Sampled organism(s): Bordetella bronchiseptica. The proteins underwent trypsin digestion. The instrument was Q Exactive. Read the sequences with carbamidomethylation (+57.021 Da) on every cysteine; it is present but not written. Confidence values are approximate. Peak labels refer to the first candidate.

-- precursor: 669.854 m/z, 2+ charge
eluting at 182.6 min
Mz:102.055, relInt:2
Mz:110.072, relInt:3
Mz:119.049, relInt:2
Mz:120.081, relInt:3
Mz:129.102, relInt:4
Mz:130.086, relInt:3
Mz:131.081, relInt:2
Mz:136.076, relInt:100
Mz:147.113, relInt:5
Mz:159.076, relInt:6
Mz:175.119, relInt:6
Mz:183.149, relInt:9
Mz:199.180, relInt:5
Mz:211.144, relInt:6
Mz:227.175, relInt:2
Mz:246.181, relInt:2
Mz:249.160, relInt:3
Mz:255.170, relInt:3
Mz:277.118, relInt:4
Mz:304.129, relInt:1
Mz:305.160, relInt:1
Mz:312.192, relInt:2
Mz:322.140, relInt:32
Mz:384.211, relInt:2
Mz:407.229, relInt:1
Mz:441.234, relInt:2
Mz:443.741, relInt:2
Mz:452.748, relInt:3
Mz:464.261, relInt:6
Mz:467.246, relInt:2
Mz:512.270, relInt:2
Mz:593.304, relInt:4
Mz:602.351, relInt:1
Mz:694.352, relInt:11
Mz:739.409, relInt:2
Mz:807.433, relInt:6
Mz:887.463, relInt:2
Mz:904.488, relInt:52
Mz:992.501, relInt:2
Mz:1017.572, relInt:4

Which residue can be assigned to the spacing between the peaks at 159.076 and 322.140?
The match is tyrosine (Y): gap 163.064, residue mass 163.063.

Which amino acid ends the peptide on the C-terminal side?
Arginine, R.

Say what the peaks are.
- Imm-E, 102.055
- Imm-F, 120.081
- a2, 131.081
- Imm-Y, 136.076
- b2, 159.076
- y1, 175.119
- int. LP-CO, 183.149
- int. LP, 211.144
- b3-H2O, 304.129
- y2-NH3, 305.160
- int. PLT, 312.192
- b3, 322.140
- int. PLTE, 441.234
- y8-H2O++, 443.741
- y8++, 452.748
- y4, 464.261
- int. PLTEA, 512.270
- y5, 593.304
- y6, 694.352
- y7, 807.433
- y8-NH3, 887.463
- y8, 904.488
- y9, 1017.572

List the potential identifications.
TGYLPLTEAAFR
Conf.: very high, 99%

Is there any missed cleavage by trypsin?
None were missed.